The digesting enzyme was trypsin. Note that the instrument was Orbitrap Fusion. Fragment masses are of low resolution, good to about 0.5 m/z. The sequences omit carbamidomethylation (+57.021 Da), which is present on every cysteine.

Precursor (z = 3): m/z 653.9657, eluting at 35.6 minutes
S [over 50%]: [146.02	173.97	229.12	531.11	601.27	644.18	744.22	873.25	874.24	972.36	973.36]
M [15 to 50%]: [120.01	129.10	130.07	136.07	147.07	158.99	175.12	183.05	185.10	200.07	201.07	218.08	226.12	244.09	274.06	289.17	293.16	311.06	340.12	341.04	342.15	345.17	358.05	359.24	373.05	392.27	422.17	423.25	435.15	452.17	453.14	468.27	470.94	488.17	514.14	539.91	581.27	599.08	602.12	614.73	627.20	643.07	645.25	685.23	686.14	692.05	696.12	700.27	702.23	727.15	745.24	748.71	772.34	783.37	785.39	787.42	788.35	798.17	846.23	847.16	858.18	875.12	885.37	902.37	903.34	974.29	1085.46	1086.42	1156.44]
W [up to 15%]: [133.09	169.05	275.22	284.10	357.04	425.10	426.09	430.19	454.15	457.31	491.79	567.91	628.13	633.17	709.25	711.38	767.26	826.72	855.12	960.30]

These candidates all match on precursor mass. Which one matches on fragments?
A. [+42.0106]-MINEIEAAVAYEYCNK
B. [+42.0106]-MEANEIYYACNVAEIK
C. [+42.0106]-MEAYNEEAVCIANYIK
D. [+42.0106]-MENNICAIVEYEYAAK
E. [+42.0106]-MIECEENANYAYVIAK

D. b and y ions that find a matching peak: 5 for A, 4 for B, 3 for C, 16 for D and 6 for E.

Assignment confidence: firm
Fragment matches:
* 129.10 = y1-H2O
* 136.07 = Y immonium
* 146.02 = a1
* 147.07 = y1
* 173.97 = b1
* 200.07 = y2-H2O
* 218.08 = y2
* 289.17 = y3
* 435.15 = y4-NH3
* 452.17 = y4
* 531.11 = b4
* 581.27 = y5
* 627.20 = b5-NH3
* 644.18 = b5
* 645.25 = b5 13C
* 744.22 = y6
* 745.24 = y6 13C
* 772.34 = y13++
* 873.25 = y7
* 874.24 = y7 13C
* 972.36 = y8
* 1085.46 = y9
* 1156.44 = y10